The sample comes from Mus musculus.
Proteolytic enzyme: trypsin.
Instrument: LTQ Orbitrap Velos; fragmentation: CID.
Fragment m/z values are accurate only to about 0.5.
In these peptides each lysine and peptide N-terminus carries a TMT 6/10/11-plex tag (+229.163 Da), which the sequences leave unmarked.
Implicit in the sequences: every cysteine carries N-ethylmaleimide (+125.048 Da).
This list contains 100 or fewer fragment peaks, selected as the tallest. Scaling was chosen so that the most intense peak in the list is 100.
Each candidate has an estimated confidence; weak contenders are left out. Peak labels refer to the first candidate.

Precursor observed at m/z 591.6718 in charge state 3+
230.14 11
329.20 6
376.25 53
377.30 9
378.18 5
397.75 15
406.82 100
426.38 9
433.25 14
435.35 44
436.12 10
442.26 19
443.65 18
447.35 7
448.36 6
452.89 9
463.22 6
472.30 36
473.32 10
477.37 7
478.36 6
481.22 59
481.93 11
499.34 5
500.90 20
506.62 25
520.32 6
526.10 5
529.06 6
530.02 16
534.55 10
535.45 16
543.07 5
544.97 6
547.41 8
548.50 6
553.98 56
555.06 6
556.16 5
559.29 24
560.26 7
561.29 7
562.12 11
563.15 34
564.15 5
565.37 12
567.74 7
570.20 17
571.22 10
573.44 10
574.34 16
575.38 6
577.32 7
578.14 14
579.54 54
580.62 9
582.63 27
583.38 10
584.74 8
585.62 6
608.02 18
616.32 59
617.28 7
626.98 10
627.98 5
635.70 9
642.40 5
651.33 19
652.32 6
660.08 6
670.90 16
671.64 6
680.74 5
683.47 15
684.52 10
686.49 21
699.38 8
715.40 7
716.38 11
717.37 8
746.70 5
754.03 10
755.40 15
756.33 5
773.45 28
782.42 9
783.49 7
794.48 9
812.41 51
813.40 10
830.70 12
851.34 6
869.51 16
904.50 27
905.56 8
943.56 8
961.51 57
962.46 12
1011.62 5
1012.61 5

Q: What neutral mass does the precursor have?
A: A neutral mass of 1771.994 Da follows from (m/z − 1.00728) × 3.

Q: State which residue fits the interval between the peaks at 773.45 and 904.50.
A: The residue matching the gap of 131.05 is methionine (M), residue mass 131.04.

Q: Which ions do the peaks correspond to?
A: 406.82 = y8++, 481.22 = b7++, 616.32 = y6, 961.51 = b7, 579.54 = b9++, 812.41 = y8, 435.35 = y9++, 472.30 = y4, 773.45 = b5, 904.50 = b6, 559.29 = y5, 686.49 = b4, 500.90 = y10++, 651.33 = b11++, 442.26 = b2, 608.02 = b10++, 869.51 = y9, 530.02 = b8++, 755.40 = b5-H2O, 962.46 = b7 13C, 473.32 = y4 13C, 813.40 = y8 13C, 905.56 = b6 13C, 560.26 = y5 13C, 715.40 = y7, 617.28 = y6 13C, 329.20 = b1, 756.33 = b5-H2O 13C

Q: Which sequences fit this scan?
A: VLPFSMGPVGSPLSR (0.99)

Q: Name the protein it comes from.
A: Phosphoenolpyruvate carboxykinase [GTP], mitochondrial (Pck2, Q8BH04), residues 159 to 173.

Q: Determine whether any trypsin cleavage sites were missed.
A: None.

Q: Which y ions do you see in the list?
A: y4, y5, y6, y7, y8, y9 and y10.